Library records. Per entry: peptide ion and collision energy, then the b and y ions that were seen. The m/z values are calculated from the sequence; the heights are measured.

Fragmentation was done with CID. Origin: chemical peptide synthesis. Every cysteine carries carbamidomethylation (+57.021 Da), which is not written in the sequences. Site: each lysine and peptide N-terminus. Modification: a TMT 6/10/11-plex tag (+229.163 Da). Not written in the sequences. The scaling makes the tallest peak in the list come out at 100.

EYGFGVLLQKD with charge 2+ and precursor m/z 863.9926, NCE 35
359.213 24 b1+
472.803 1 y6++
491.303 19 y2+
501.313 2 y7++
522.276 16 b2+
574.847 1 y8++
579.298 20 b3+
603.358 7 y9++
619.361 22 y3+
684.890 3 y10++
726.366 23 b4+
732.445 32 y4+
783.387 54 b5+
797.474 100 b10++
845.529 40 y5+
882.456 35 b6+
944.598 9 y6+
995.540 27 b7+
1001.619 31 y7+
1108.624 21 b8+
1148.688 11 y8+
1205.709 23 y9+
1236.683 14 b9+
1368.772 21 y10+

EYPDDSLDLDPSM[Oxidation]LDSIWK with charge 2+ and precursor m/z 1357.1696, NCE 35
522.276 10 b2+
562.355 11 y2+
675.439 2 y3+
734.356 21 b4+
762.471 27 y4+
849.383 46 b5+
877.498 5 y5+
936.415 4 b6+
990.582 3 y6+
1049.499 5 b7+
1137.618 2 y7+
1164.526 37 b8+
1178.067 1 y18++
1224.650 1 y8+
1277.610 12 b9+
1321.702 67 y9+
1392.637 100 b10+
1436.729 4 y10+
1549.813 13 y11+
1576.722 1 b12+
1664.840 3 y12+
1723.757 1 b13+
1864.956 9 y14+
1951.868 5 b15+
1979.983 4 y15+

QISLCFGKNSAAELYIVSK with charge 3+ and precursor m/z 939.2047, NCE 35
358.229 17 b1+
376.276 46 y1+
463.308 38 y2+
471.313 25 b2+
476.307 8 y6++
540.829 4 y7++
558.345 12 b3+
562.376 38 y3+
576.347 4 y8++
611.866 8 y9++
655.382 12 y10++
671.429 21 b4+
675.460 46 y4+
696.907 33 b8++
712.403 12 y11++
753.929 12 b9++
797.445 38 b10++
831.460 21 b5+
832.963 62 b11++
838.524 83 y5+
868.482 62 b12++
891.032 38 y12++
919.543 88 y13++
933.003 12 b13++
951.608 25 y6+
978.528 12 b6+
989.545 100 b14++
993.077 21 y14++
1035.549 12 b7+
1071.077 67 b15++
1073.093 25 y15++
1080.650 33 y7+
1127.619 67 b16++
1129.635 21 y16++
1151.687 17 y8+
1173.151 42 y17++
1177.153 75 b17++
1220.669 12 b18++
1222.724 21 y9+
1229.693 58 y18++
1309.756 8 y10+
1423.799 12 y11+

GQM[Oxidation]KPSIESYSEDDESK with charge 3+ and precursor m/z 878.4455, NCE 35
376.276 1 y1+
463.308 2 y2+
592.350 4 y3+
608.860 1 b7++
673.381 2 b8++
707.377 4 y4+
798.429 2 b10++
822.404 2 y5+
841.945 2 b11++
857.896 100 y13++
906.466 1 b12++
951.447 1 y6+
963.980 4 b13++
1021.493 5 b14++
1038.479 3 y7+
1086.014 2 b15++
1288.574 2 y9+

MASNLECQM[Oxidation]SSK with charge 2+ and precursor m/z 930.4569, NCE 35
361.211 31 b1+
376.276 29 y1+
432.248 27 b2+
463.308 25 y2+
519.280 23 b3+
550.340 38 y3+
614.299 2 y8++
633.323 67 b4+
671.321 2 y9++
697.375 15 y4+
714.837 4 y10++
746.407 58 b5+
750.355 6 y11++
825.434 17 y5+
875.449 100 b6+
985.464 48 y6+
1035.480 19 b7+
1114.507 38 y7+
1163.539 40 b8+
1227.591 19 y8+
1310.574 15 b9+
1341.634 17 y9+
1397.606 6 b10+
1428.666 23 y10+
1484.638 15 b11+
1499.703 23 y11+

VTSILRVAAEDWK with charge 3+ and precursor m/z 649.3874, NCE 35
329.239 4 b1+
376.276 11 y1+
430.286 2 b2+
450.297 9 b6++
499.832 3 b7++
517.318 3 b3+
535.350 4 b8++
562.355 52 y2+
570.869 5 b9++
602.338 4 y8++
630.402 21 b4+
635.390 25 b10++
658.880 2 y9++
677.382 9 y3+
692.904 100 b11++
715.422 2 y10++
743.486 5 b5+
758.938 5 y11++
785.943 5 b12++
806.425 5 y4+
809.462 18 y12++
877.462 5 y5+
899.588 1 b6+
948.499 4 y6+
1047.567 4 y7+
1384.800 2 b11+

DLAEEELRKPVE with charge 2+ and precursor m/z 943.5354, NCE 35
344.182 1 y3+
345.197 10 b1+
458.281 5 b2+
485.816 2 y6++
529.318 6 b3+
593.319 2 b8++
614.859 4 y8++
658.361 10 b4+
701.440 11 y4+
714.898 2 y10++
771.440 100 y11++
787.404 10 b5+
820.475 11 b10++
857.541 10 y5+
870.009 41 b11++
916.446 19 b6+
970.625 17 y6+
1029.530 3 b7+
1099.667 9 y7+
1185.631 8 b8+
1228.710 8 y8+
1357.752 4 y9+
1428.790 4 y10+
1541.874 5 y11+
1542.889 5 b9+

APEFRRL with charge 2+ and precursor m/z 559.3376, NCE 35
288.203 2 y2+
301.207 5 b1+
409.238 1 y6++
415.740 3 b5++
493.790 100 b6++
527.303 15 b3+
591.373 6 y4+
674.371 2 b4+
817.468 4 y6+
830.472 5 b5+

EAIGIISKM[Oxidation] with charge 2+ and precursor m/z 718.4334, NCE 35
359.213 26 b1+
430.250 36 b2+
503.812 1 y7++
523.311 9 y2+
543.334 65 b3+
600.355 46 b4+
610.343 36 y3+
635.910 100 b8++
713.440 4 b5+
723.427 8 y4+
826.524 40 b6+
836.511 10 y5+
893.533 52 y6+
913.556 12 b7+
1006.617 19 y7+
1077.654 19 y8+

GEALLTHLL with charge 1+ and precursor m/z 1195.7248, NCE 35
416.234 6 b2+
487.271 12 b3+
596.377 1 y5+
600.355 32 b4+
709.461 1 y6+
713.440 41 b5+
780.498 3 y7+
814.487 45 b6+
909.540 1 y8+
951.546 71 b7+
1064.630 100 b8+

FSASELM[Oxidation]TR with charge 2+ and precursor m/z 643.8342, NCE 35
276.167 7 y2+
377.239 26 b1+
423.202 2 y3+
455.719 3 y8++
464.271 15 b2+
535.308 16 b3+
536.286 44 y4+
622.340 25 b4+
665.329 3 y5+
751.382 100 b5+
752.361 59 y6+
823.398 9 y7+
864.466 44 b6+
910.430 30 y8+
1011.502 15 b7+
1112.550 8 b8+

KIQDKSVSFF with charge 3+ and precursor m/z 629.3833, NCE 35
294.218 10 b1++
313.155 5 y2+
350.760 11 b2++
400.187 4 y3+
414.789 12 b3++
472.302 100 b4++
499.255 2 y4+
529.790 4 y7++
586.287 5 y5+
587.428 13 b1+
593.819 4 y8++
650.931 12 b5++
694.447 13 b6++
700.512 10 b2+
743.982 24 b7++
787.498 27 b8++
828.571 15 b3+
861.032 8 b9++
943.598 40 b4+
1058.572 5 y7+
1186.631 4 y8+
1299.715 2 y9+
1300.856 1 b5+